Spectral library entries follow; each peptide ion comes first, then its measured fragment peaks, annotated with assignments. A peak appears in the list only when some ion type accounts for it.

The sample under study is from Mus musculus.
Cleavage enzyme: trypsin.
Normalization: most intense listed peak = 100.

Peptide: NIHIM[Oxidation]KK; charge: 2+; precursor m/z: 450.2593
110.071 36 Imm-H
129.102 49 y1-H2O
130.086 18 y1-NH3
147.113 23 y1
200.139 100 a2
223.155 9 int IH-CO
228.134 9 b2
251.150 14 int IH
275.208 8 y2
276.135 7 int M[Oxidation]K
304.697 14 y5-CH4SO^2
336.696 48 y5^2
347.182 9 b3-H2O
358.244 11 y3-CH4SO
365.193 18 b3
389.223 8 int IM[Oxidation]K
393.238 12 y6^2
418.260 20 precursor-CH4SO^2
422.242 17 y3
441.745 14 precursor-NH3^2
471.328 12 y4-CH4SO
478.277 8 b4
526.280 8 int HIM[Oxidation]K
535.327 20 y4
608.386 33 y5-CH4SO
672.386 54 y5
Estimated confidence: confident

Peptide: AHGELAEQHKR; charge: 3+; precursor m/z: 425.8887
101.072 12 Imm-Q
102.055 19 Imm-E
110.071 100 Imm-H
175.119 46 y1
181.108 30 a2
187.071 18 int GE
209.103 69 b2
220.640 12 y3^2
276.156 11 y4-NH3^2
303.211 25 y2
402.210 49 y10^3
440.276 30 y3
441.255 11 y7^2
508.254 20 b5
534.284 42 y9^2
551.300 12 y4-NH3
568.328 23 y4
697.372 18 y5
768.411 22 y6
Estimated confidence: confident

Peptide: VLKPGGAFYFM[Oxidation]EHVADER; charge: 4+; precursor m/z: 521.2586
110.072 16 Imm-H
120.081 97 Imm-F
136.076 52 Imm-Y
155.081 11 int PG
175.119 22 y1
185.165 24 a2
212.103 11 int PGG
242.186 9 int LK
283.142 37 int PGGA
304.161 100 y2
430.207 12 int PGGAF
490.224 22 y4
501.717 11 y8^2
543.254 11 y9-CH4SO^2
575.253 25 y9^2
581.258 12 y15^3
589.292 18 y5
623.389 15 b7
624.784 13 y10-CH4SO^2
656.782 14 y10^2
726.352 19 y6
839.386 11 y15-CH4SO^2
839.883 13 y15-CH4SO^2 13C
855.394 14 y7
871.383 17 y15^2
1085.500 8 y9-CH4SO
Estimated confidence: confident